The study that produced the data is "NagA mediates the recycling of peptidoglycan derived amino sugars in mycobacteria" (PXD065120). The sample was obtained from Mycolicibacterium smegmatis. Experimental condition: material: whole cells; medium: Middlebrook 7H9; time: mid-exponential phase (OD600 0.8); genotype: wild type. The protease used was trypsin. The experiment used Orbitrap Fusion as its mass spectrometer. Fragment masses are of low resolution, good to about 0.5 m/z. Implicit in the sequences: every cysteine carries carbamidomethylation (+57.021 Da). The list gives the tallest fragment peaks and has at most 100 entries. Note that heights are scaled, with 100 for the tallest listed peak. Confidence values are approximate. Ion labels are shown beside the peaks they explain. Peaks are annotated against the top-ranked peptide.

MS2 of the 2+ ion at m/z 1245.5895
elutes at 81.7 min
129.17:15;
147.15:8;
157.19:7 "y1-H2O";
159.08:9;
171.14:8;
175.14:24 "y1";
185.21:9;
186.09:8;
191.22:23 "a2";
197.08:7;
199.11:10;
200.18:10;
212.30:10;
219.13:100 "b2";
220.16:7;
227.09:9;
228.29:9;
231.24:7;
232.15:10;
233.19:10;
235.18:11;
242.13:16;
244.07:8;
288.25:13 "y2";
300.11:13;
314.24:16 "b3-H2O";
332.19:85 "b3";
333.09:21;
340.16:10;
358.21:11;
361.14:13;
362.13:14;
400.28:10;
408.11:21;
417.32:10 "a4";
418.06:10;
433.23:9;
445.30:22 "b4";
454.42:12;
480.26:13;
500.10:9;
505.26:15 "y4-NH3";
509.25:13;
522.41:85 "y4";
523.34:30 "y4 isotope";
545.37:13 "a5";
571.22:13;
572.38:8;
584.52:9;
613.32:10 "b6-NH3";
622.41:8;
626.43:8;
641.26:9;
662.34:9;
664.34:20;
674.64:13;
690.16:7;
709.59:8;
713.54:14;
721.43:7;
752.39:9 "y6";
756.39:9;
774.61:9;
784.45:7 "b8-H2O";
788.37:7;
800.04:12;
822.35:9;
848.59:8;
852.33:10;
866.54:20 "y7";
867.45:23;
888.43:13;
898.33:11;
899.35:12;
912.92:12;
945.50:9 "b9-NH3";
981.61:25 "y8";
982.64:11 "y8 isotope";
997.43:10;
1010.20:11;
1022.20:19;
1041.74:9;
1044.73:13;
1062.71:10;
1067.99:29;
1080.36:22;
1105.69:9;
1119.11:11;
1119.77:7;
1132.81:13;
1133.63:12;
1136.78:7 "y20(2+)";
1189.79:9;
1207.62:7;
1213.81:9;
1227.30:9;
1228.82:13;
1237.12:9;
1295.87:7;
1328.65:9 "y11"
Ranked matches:
  AFLLQGGDCAETFVDNTEPHIR: 99%
Modified residues: only the fixed ones; Theoretical neutral mass: 2489.1645 Da; Backbone bonds with an ion: 10 of 21; Protein: Phospho-2-dehydro-3-deoxyheptonate aldolase AroG (aroG, A0R033); Position in protein: 79-100; Protein's organism: Mycolicibacterium smegmatis